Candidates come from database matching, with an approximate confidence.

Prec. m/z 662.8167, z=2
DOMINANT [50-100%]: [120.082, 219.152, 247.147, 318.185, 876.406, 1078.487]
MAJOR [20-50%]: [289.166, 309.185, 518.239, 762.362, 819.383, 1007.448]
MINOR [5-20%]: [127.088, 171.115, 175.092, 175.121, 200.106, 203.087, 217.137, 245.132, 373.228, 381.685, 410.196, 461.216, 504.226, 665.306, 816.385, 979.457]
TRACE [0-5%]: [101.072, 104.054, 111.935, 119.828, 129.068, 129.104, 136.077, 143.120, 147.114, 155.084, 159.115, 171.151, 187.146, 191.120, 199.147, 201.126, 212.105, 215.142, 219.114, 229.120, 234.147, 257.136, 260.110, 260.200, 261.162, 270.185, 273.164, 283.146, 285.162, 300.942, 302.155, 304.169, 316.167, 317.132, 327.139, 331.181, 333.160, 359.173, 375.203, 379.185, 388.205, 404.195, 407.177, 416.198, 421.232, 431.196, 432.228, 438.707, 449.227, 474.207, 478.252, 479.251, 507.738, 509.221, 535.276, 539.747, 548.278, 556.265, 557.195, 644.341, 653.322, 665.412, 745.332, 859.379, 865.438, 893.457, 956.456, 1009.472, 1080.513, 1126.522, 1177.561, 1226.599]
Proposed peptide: FVAMGGPFGGDGGR (99%)
Elemental formula: C58H85N17O17S | Precursor mass error: +12.0 ppm | Intensity explained: 80% | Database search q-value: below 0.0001 | Order taken from the database: none
Fragment assignments: 175.12: y(1); 289.17: y(3); 404.20: y(4); 461.22: y(5); 518.24: y(6); 665.31: y(7); 333.16: y(7)^2; 762.36: y(8); 381.69: y(8)^2; 819.38: y(9); 410.20: y(9)^2; 876.41: y(10); 438.71: y(10)^2; 1007.45: y(11); 504.23: y(11)^2; 1078.49: y(12); 539.75: y(12)^2; 1177.56: y(13); 247.15: b(2); 318.19: b(3); 449.23: b(4); 745.33: y(8)-NH3; 859.38: y(10)-NH3; 219.15: a(2); 421.23: a(4); 127.09: internal GP-CO; 143.12: internal VA-CO; 155.08: internal GP; 171.12: internal VA; 175.09: internal AM-CO; 203.09: internal AM; 212.11: internal GGP; 217.14: internal PF-CO; 245.13: internal PF; 260.11: internal AMG; 302.16: internal VAM; 317.13: internal AMGG; 359.17: internal GGPF; 474.21: internal PFGGD; 104.05: imm(M); 120.08: imm(F)

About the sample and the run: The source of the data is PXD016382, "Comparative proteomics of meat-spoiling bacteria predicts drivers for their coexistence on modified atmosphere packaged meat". Sample details: material: bacterial cells; medium: meat simulation medium; time: exponential growth phase. Peptides were produced with trypsin as the protease. Fragmentation was carried out by HCD, with Q Exactive HF-X as the instrument.